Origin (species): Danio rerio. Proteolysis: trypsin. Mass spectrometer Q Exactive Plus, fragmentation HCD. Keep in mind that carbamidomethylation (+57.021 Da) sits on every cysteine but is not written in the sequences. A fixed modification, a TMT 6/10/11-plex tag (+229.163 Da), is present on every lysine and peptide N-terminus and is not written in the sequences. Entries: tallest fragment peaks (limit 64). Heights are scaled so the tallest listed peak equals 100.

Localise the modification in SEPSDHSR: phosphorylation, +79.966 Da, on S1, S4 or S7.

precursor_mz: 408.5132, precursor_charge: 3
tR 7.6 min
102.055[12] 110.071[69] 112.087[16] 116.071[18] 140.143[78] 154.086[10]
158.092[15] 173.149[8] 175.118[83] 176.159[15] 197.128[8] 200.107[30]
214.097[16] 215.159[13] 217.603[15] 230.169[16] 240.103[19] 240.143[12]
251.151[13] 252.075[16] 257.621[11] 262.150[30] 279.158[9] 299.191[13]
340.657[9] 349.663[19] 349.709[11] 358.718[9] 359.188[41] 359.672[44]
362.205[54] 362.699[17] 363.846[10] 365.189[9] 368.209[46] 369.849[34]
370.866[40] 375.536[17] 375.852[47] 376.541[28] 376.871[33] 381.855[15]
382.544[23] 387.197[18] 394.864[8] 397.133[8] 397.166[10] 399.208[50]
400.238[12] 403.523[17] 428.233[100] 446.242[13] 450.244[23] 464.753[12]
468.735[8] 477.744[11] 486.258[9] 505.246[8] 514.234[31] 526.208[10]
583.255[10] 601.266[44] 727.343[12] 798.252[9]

A fit to y6^2+ at 349.663, b1 at 397.166 and y5 at 601.266 is obtained with S1 and not with S4. Ion(s) y3 at 399.208, y4 at 514.234 and y5 at 601.266: match for S1, no match for S7. S1 bears the modification, and the peptide is S[Phospho]EPSDHSR.

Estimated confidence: secure, 99%
Ions assigned: 175.118 = y1, 262.150 = y2, 399.208 = y3, 200.107 = y3^2+, 514.234 = y4, 257.621 = y4^2+, 601.266 = y5, 349.663 = y6^2+, 397.166 = b1, 526.208 = b2, 158.092 = y1-NH3, 583.255 = y5-H2O, 340.657 = y6-H2O^2+, 428.233 = b2-H3PO4, 727.343 = b5-H3PO4, 375.852 = p-H3PO4^3+, 102.055 = immonium E, 110.071 = immonium H, 112.087 = immonium R-NH3, 230.169 = tag ion